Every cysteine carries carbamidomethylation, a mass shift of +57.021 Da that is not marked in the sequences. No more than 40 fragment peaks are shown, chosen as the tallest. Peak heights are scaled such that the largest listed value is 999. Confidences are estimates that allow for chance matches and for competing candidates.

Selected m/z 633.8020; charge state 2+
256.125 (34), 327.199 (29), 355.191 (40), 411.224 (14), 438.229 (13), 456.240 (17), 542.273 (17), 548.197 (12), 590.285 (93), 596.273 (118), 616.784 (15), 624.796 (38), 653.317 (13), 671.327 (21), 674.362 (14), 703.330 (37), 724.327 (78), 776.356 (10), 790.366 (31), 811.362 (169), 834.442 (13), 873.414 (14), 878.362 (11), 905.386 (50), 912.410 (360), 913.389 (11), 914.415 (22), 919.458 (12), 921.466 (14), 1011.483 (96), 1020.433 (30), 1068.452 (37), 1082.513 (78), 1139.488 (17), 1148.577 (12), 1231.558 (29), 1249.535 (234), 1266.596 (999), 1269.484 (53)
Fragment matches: 596.273 y6, 724.327 y7, 811.362 y8, 912.410 y9, 1011.483 y10, 1082.513 y11, 590.285 y12^2+, 256.125 b3, 355.191 b4, 456.240 b5, 671.327 b7, 438.229 b5-18, 653.317 b7-18, 327.199 a4, 624.796 p-18^2+, 1266.596 p
Suggested sequence: SPAVTSQGGSYGR (prob. 0.99)
PTMs: none; Molecular formula: C52H83N17O20; Theoretical neutral mass: 1265.6000 Da; Share of listed intensity explained: 76%; Cleavages seen: 7 of 12; Protein match: Protein transport protein SEC9 (PDIGIT_LOCUS5192, A0A9W4UD79); Position in protein: 66-78; Species: Periconia digitata; Neutral mass: 1265.589 Da; Order not fixed by the main ion series: G8-R13

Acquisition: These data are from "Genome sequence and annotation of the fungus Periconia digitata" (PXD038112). Taxonomy: Periconia digitata. The sample: strain: Y3 (CNCM I-4278); material: mycelium. Digestion protease: trypsin. Acquired on timsTOF Pro.